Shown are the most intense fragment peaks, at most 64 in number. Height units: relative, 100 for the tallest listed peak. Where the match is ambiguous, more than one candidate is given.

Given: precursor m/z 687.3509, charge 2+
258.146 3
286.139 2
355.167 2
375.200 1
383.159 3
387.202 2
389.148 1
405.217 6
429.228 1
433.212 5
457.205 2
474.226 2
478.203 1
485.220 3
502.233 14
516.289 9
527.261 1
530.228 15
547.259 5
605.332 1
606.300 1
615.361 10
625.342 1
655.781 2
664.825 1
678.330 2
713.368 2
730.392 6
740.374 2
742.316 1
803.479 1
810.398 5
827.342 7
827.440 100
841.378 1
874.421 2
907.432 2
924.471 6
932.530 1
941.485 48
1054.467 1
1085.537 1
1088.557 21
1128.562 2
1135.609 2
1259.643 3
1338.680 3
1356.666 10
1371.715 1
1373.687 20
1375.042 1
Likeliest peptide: N[Deamidated]GLFNPDVNLNR (0.65)
Interpreted peaks: a3 (258.146), b3 (286.139), y7-18^2 (405.217), b4 (433.212), y4 (516.289), b5-17 (530.228), b5 (547.259), y5 (615.361), precursor-18^2 (678.330), y6-17 (713.368), y6 (730.392), b7-17 (742.316), y7 (827.440), b8-17 (841.378), y8-17 (924.471), y8 (941.485), b10 (1085.537), y9 (1088.557), precursor (1373.687)

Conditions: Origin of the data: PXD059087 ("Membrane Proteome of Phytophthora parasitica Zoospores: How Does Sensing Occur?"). Sample species: Phytophthora nicotianae. Sample conditions: material: zoospore flagella membrane fraction; time: zoospore stage; medium: V8 liquid medium, then 2% water agar for 7 days, zoospores released in water; extract: membrane-enriched (Mem-PER), SDS-PAGE gel band in-gel tryptic digest. The protease here was trypsin. MS used: timsTOF Pro.